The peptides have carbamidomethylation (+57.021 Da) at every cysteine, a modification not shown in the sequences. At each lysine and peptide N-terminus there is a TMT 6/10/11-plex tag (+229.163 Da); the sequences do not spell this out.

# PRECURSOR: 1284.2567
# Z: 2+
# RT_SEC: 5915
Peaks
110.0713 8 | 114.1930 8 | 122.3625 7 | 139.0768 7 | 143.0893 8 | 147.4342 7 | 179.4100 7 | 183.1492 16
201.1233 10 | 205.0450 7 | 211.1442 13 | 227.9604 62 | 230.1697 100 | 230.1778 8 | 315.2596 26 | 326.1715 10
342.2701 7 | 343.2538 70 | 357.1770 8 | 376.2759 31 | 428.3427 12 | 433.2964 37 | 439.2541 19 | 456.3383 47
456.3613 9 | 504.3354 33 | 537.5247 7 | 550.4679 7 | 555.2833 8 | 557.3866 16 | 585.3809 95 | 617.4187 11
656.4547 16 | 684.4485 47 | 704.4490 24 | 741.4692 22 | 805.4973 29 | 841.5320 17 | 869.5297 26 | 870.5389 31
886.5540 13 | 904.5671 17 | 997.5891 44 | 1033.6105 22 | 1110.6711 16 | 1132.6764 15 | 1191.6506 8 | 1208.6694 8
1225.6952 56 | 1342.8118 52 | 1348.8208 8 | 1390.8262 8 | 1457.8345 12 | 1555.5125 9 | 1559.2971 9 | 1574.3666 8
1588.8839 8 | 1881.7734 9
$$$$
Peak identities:
| m/z | ion |
|---|---|
| 376.2759 | y1 |
| 433.2964 | y2 |
| 504.3354 | y3 |
| 617.4187 | y4 |
| 704.4490 | y5 |
| 805.4973 | y6 |
| 904.5671 | y7 |
| 1033.6105 | y8 |
| 1132.6764 | y9 |
| 1342.8118 | y11 |
| 1457.8345 | y12 |
| 343.2538 | b1 |
| 456.3383 | b2 |
| 585.3809 | b3 |
| 684.4485 | b4 |
| 741.4692 | b5 |
| 869.5297 | b6 |
| 997.5891 | b7 |
| 1110.6711 | b8 |
| 1225.6952 | b9 |
| 886.5540 | y7-H2O |
| 1208.6694 | b9-NH3 |
| 315.2596 | a1 |
| 428.3427 | a2 |
| 557.3866 | a3 |
| 656.4547 | a4 |
| 841.5320 | a6 |
| 183.1492 | internal PI-CO |
| 201.1233 | internal VT |
| 211.1442 | internal PI |
| 326.1715 | internal IDP |
| 357.1770 | internal QID |
| 439.2541 | internal IDPI |
| 230.1697 | cleaved tag |
Ranked matches:
1. LIEVGQQIDPIVEVTSLAGK (very high)
Molecular formula: C110[13C]8H201N25[15N]2O35; Precursor error: +0.0 ppm; Intensity explained: 79%; Backbone bonds with an ion: 18 of 19; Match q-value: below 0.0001; Observed mass: 2566.499 Da

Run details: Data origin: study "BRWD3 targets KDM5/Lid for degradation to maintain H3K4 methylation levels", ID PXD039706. Material from Drosophila melanogaster was analysed. Conditions of this sample: material: embryos; time: 18-24 h after egg laying; extract: anti-HA immunoprecipitation; mixed conditions: BRWD3-HA IP and Oregon-R control IP, 3 replicates each. Proteins were digested with trypsin. Data were collected with HCD fragmentation on Orbitrap Fusion.